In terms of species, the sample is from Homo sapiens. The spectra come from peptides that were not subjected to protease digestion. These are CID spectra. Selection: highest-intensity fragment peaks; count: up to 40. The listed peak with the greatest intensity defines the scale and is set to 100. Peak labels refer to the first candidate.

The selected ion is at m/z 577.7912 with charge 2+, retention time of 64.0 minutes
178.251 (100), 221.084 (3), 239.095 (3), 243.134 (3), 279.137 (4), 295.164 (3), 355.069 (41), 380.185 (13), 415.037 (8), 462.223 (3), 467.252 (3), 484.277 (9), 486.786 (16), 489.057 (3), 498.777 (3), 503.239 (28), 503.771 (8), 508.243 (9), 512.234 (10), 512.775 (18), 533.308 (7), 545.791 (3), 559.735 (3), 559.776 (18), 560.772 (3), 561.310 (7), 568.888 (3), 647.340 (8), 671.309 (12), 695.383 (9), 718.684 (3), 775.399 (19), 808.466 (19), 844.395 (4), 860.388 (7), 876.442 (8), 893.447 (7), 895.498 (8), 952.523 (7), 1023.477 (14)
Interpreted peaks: y2 at 279.137, y3 at 380.185, y4 at 508.243, y5 at 671.309, b4 at 484.277, b5 at 647.340, b6 at 775.399, b7 at 876.442, b8 at 1023.477, b4-NH3 at 467.252, p-CH4SO++ at 545.791
Peptide matches:
- QLLEYQTM[+15.9949]L (firm)
Modifications: oxidation on M8; Chemical formula: C51H83N11O17S; Bond coverage: 5 of 8